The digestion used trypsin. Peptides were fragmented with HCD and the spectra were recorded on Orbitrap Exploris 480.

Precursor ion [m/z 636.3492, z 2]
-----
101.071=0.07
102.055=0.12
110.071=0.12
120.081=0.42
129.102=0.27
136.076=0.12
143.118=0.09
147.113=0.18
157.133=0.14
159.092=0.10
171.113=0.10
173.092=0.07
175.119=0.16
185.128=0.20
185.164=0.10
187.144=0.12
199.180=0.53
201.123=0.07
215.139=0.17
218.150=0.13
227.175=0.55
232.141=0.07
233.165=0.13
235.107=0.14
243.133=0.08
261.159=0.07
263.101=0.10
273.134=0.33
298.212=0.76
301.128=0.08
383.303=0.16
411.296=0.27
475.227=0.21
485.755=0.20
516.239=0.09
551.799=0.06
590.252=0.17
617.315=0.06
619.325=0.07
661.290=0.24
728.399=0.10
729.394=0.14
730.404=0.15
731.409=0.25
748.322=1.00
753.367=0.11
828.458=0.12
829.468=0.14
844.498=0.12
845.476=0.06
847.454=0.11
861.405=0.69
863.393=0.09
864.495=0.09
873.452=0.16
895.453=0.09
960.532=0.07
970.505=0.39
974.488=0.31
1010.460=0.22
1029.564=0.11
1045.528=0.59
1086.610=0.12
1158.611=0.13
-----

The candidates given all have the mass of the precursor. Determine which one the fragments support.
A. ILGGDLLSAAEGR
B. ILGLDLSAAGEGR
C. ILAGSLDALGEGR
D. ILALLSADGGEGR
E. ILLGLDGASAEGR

It's D: ILALLSADGGEGR. Tally of matched b and y ions: 5 for A, 5 for B, 7 for C, 13 for D and 5 for E.

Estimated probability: 0.99
Matched peaks: 175.119 y1, 232.141 y2, 475.227 y5, 590.252 y6, 661.290 y7, 748.322 y8, 861.405 y9, 974.488 y10, 1045.528 y11, 1158.611 y12, 227.175 b2, 298.212 b3, 411.296 b4, 199.180 a2, 383.303 a4, 157.133 internal LA-CO, 185.128 internal LA, 201.123 internal LS, 102.055 E immonium